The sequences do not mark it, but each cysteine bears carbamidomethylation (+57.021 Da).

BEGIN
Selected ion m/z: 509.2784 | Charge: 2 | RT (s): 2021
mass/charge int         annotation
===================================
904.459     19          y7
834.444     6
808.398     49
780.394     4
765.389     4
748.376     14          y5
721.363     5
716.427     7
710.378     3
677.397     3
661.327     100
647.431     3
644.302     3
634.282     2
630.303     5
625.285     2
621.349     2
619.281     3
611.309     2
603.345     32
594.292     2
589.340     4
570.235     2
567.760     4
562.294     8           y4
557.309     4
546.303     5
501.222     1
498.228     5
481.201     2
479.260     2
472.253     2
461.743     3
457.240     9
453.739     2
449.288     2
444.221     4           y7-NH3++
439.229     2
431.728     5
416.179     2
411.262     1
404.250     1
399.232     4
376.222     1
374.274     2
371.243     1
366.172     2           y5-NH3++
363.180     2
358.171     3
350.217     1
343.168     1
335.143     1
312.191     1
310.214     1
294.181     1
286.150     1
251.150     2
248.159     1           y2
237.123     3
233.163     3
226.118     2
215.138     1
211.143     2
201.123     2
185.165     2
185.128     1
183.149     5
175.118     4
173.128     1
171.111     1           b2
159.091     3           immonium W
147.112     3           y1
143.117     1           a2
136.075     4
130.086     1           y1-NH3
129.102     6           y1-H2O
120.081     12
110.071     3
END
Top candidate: IGVWWQTK
Certainty: high, 90%
Other contenders: -
Molecular formula: C50H72N12O11; Neutral mass: 1016.542 Da

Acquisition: The specimen is from Polytomella sp. SAG 198.80. Sample details: strain: SAG 198.80; material: cells; medium: HBP medium with butyrate (1 gC/L); time: exponential growth phase. For digestion, trypsin was used. Spectrometer: Q Exactive HF.